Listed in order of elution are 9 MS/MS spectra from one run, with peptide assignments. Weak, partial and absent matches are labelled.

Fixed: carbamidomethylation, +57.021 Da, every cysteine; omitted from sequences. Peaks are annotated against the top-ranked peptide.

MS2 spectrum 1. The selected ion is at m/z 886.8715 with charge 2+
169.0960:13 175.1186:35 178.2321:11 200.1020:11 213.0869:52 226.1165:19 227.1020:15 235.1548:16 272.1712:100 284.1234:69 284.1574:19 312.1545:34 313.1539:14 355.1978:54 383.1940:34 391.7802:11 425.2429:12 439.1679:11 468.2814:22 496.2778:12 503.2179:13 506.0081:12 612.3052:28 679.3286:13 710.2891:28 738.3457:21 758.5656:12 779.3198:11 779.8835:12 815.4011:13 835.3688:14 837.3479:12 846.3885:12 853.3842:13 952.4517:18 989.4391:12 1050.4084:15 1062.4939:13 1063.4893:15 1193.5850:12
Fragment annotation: 175.12 y1 +R, 272.17 y2 +P, 439.17 y3 +S[+79.9663], 710.29 y6 +PSS, 169.10 b2 +AP, 284.12 b3 +D, 383.19 b4 +V, 496.28 b5 +L, 612.31 y6-H3PO4, 779.32 y7-H3PO4, 1050.41 y10-H3PO4, 355.20 a4, 468.28 a5, 213.09 internal PD, 312.15 internal PDV
Possible identities:
1) APDVLQVDGS[+79.9663]PSSS[+79.9663]PR picked at isotope +1 95%
Protein match: Cut-like homeobox 1 (Cux1, H3BLJ7)

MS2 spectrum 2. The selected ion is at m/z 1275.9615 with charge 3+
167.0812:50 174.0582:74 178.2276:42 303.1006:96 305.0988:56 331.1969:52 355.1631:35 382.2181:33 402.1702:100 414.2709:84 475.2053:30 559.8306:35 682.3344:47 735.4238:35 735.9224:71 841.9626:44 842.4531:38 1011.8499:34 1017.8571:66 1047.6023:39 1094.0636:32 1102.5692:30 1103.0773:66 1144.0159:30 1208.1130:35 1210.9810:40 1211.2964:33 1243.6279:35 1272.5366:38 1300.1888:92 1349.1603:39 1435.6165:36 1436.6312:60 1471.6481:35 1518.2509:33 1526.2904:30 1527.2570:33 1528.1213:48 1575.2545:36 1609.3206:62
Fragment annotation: 1047.60 y10, 559.83 y11^2+ +A, 735.42 y14^2+ +HTL, 1208.11 y23^2+, 414.27 b4, 1102.57 y22-H3PO4^2+, 1103.08 y22-H3PO4^2+ 13C
Possible identities:
1) IAKTPS[+79.9663]PPEEPSPLPS[+79.9663]PTASPN[+0.9840]HTLAPASPAPVRPR 15%
2) IAKTPS[+79.9663]PPEEPSPLPS[+79.9663]PTASPNHTLAPASPAPVRPR picked at isotope +1 10%
3) IAKTPS[+79.9663]PPEEPSPLPSPTAS[+79.9663]PNHTLAPASPAPVRPR picked at isotope +1 10%
4) IAKTPSPPEEPS[+79.9663]PLPS[+79.9663]PTASPNHTLAPASPAPVRPR picked at isotope +1 5%
5) another sequence or form 60%

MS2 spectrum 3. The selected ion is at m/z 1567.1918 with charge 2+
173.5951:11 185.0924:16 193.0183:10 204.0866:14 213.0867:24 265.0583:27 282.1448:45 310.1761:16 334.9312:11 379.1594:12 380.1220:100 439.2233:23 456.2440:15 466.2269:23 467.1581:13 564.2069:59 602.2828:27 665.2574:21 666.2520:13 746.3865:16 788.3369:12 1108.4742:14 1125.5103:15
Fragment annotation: 380.12 y3 +PS[+79.9663]P, 467.16 y4 +S, 564.21 y5 +P, 665.26 y6 +T, 456.24 b4, 1125.51 b10, 185.09 y2-H3PO4, 265.06 y2-H2O, 282.14 y3-H3PO4, 466.23 y5-H3PO4, 310.18 b3-NH3, 439.22 b4-NH3, 602.28 b5-NH3, 1108.47 b10-NH3
Possible identities:
1) QVVEYYASQGIS[+79.9663]PGAPRPSTPAMTPSPS[+79.9663]P picked at isotope +1 30%
2) QVVEYYASQGISPGAPRPST[+79.9663]PAMTPSPS[+79.9663]P picked at isotope +1 20%
3) QVVEYY[+79.9663]ASQGISPGAPRPSTPAMTPSPS[+79.9663]P picked at isotope +1 15%
4) QVVEYYASQGISPGAPRPS[+79.9663]TPAMTPSPS[+79.9663]P picked at isotope +1 5%
5) another sequence or form 30%
The peaks do not settle the modification site.

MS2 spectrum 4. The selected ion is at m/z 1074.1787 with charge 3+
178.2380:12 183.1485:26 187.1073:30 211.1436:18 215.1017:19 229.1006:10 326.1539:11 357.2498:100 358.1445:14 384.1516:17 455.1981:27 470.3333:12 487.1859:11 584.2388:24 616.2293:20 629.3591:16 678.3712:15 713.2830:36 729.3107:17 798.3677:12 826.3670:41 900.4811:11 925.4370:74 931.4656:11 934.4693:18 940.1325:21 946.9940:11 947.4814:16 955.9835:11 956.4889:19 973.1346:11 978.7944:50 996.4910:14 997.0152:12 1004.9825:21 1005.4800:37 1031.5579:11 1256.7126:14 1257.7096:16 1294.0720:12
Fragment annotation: 357.25 y3 +PIK, 470.33 y4 +L, 1031.56 y9, 1256.71 y11 +PK, 1004.98 y18^2+, 215.10 b2 +DV, 955.98 y18-H3PO4^2+, 187.11 a2, 326.15 internal PPM, 358.14 internal PME, 384.15 internal PGND, 455.20 internal PPME, 487.19 internal PMEE, 584.24 internal PPMEE, 616.23 internal PMEEE, 713.28 internal PPMEEE, 729.31 internal PMEEEI, 956.49 y18-H3PO4^2+ 13C, 1005.48 y18^2+ 13C, 1257.71 y11 13C
Possible identities:
1) DVAPPMEEEIVPGNDTTS[+79.9663]PKETETTLPIK picked at isotope +2 45%
2) DVAPPMEEEIVPGNDTT[+79.9663]SPKETETTLPIK picked at isotope +2 5%
3) DVAPPMEEEIVPGNDT[+79.9663]TSPKETETTLPIK picked at isotope +2 5%
4) another sequence or form 45%
The peaks do not settle the modification site.

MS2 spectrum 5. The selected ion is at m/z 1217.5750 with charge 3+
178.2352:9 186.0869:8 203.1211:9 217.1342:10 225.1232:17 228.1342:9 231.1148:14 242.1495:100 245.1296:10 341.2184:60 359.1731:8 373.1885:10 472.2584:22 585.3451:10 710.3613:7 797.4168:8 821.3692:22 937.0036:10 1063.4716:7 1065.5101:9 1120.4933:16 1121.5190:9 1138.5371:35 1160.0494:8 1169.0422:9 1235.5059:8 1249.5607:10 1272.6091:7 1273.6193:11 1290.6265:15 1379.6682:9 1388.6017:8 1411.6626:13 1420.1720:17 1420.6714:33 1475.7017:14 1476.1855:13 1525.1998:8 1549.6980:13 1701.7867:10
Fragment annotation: 710.36 y6, 1388.60 y13, 242.15 b2 +LQ, 341.22 b3 +V, 472.26 b4 +M, 585.35 b5 +I, 1065.51 y11-H3PO4, 1290.63 y13-H3PO4, 1701.79 y17-H3PO4, 1420.17 y27-H3PO4^2+, 225.12 b2-NH3, 203.12 internal VM-CO, 228.13 internal QV, 231.11 internal VM, 245.13 internal MI, 359.17 internal QVM, 373.19 internal MIQ, 1420.67 y27-H3PO4^2+ 13C
Possible identities:
1) LQVMIQPSEDIVRPEN[+0.9840]GPEQPQAGS[+79.9663]SASKEAYI picked at isotope +1 85%
2) another sequence or form 15%
Protein match: Sodium- and chloride-dependent GABA transporter 1 (Slc6a1, P31648)

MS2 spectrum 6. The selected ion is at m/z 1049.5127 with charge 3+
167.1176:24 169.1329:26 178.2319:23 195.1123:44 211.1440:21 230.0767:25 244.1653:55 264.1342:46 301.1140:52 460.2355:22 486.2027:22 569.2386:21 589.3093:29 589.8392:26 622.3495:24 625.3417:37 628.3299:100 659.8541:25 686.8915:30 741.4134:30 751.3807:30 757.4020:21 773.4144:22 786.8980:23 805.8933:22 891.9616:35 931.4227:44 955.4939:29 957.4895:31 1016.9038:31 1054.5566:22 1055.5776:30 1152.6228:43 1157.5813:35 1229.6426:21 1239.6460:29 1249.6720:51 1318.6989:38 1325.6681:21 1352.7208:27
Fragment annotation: no assignments
Possible identities: unidentified

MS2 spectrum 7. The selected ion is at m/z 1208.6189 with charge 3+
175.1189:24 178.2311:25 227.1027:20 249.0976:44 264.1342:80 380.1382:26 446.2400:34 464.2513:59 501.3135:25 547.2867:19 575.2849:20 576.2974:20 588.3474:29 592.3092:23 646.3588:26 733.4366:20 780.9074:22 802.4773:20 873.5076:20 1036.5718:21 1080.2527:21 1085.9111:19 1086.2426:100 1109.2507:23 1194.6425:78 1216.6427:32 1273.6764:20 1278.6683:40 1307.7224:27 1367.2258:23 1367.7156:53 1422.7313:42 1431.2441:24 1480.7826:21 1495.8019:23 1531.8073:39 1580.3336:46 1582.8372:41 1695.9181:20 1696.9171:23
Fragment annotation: 175.12 y1 +R, 501.31 y4 +PTK, 588.35 y5 +S, 802.48 y7 +TL, 873.51 y8 +A, 1036.57 y9 +Y, 1194.64 y11 +GT, 1307.72 y12 +I, 1495.80 y14 +ST, 1582.84 y15 +S, 1695.92 y16 +L, 1216.64 y23^2+, 1367.23 y26^2+ +STI, 1431.24 y27^2+ +Q, 1480.78 y28^2+ +V, 1085.91 y31^3+ +PPT, 1422.73 y27-NH3^2+, 464.25 b5-H3PO4, 1086.24 y31^3+ 13C, 1367.72 y26^2+ 13C, 1696.92 y16 13C
Possible identities:
1) VTS[+79.9663]PPTVQSTISSSPIHQLSSTIGTYATLSPTKR picked at isotope +1 70%
2) VT[+79.9663]SPPTVQSTISSSPIHQLSSTIGTYATLSPTKR picked at isotope +1 15%
3) another sequence or form 15%
The peaks do not settle the modification site.
Protein match: Catenin delta-2 (Ctnnd2, O35927)

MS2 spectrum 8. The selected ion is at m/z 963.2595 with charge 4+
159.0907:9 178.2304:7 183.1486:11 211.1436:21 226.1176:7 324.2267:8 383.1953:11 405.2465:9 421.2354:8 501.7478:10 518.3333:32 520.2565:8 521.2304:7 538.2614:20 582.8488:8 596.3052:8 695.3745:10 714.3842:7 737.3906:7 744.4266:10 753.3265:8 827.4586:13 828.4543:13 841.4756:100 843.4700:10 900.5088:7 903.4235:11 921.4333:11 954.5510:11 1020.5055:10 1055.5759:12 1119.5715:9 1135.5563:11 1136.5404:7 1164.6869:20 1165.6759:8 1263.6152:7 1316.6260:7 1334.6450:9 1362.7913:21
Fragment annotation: 744.43 y8, 841.48 y9 +P, 421.24 y9^2+, 954.55 y10 +L, 1164.69 y12 +PL, 582.85 y12^2+, 1362.79 y14 +PT, 538.26 b6-H3PO4, 1055.58 b11-H3PO4, 1135.56 b11-H2O, 1136.54 b11-NH3, 183.15 internal PL-CO, 211.14 internal PL, 226.12 internal QP, 324.23 internal PLL, 405.25 internal PPPL, 518.33 internal PPPLL
Possible identities:
1) AS[+79.9663]PATQPPPLLPPSTPGPDATVVGSAPTPLLPPSATAAVK picked at isotope +1 40%
2) ASPAT[+79.9663]QPPPLLPPSTPGPDATVVGSAPTPLLPPSATAAVK picked at isotope +1 15%
3) another sequence or form 45%
The peaks do not settle the modification site.

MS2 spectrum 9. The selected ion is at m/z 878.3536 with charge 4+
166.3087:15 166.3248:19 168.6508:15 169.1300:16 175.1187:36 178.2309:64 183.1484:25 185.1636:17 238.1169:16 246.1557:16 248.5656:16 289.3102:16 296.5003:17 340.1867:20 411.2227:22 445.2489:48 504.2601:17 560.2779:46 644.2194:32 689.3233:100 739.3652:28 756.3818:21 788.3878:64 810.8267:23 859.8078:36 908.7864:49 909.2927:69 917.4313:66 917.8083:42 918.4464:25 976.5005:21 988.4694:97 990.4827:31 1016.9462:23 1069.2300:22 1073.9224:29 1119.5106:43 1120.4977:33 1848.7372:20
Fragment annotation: 175.12 y1 +R, 246.16 y2 +A, 445.25 y4 +QA, 560.28 y5 +D, 689.32 y6 +E, 788.39 y7 +V, 917.43 y8 +E, 988.47 y9 +A, 1119.51 y10 +M, 756.38 b6, 644.22 b16^3+, 908.79 b15-NH3^2+, 340.19 internal PLE, 411.22 internal PLEA, 909.29 b15-NH3^2+ 13C
Possible identities:
1) QQFHSKPADS[+79.9663]DS[+79.9663]DDDPLEAFMAEVEDQAAR picked at isotope +1 55%
2) QQFHS[+79.9663]KPADS[+79.9663]DSDDDPLEAFMAEVEDQAAR picked at isotope +1 15%
3) QQFHS[+79.9663]KPADSDS[+79.9663]DDDPLEAFMAEVEDQAAR picked at isotope +1 15%
4) another sequence or form 15%
The peaks do not settle the modification site.
Protein match: ATP-dependent RNA helicase DDX42 (Ddx42, Q810A7)

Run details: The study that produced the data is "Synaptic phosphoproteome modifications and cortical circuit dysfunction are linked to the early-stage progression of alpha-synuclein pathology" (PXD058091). Organism of origin: Mus musculus. Sample details: strain: C57; material: sensorimotor cortex homogenate; treatment: alpha-synuclein preformed fibrils; time: 3 months post-injection; extract: phosphopeptide enrichment (PolyMAC). The digest was prepared with trypsin. Fragmentation by HCD; spectra measured on Orbitrap Fusion Lumos.